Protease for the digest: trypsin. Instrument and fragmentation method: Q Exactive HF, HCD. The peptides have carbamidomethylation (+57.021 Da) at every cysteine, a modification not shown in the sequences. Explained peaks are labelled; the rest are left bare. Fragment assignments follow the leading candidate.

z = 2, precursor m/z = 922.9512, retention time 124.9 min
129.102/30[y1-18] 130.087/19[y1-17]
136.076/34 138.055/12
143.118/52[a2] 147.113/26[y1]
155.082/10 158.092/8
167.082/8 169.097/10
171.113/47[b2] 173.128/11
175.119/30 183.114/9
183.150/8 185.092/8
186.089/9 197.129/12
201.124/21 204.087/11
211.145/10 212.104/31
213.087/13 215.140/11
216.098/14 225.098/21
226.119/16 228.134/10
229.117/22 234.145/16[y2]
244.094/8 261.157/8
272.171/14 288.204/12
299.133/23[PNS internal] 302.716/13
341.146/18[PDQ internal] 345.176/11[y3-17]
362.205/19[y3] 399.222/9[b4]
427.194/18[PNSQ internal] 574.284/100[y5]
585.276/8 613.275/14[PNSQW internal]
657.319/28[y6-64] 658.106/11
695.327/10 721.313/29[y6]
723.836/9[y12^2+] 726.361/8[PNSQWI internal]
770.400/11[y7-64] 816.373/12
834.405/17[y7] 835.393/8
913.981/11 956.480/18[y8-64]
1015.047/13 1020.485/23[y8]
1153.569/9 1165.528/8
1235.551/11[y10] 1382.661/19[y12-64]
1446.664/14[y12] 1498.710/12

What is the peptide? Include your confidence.
- GLLDPNSQWIM[Oxidation]PDQSK: 0.99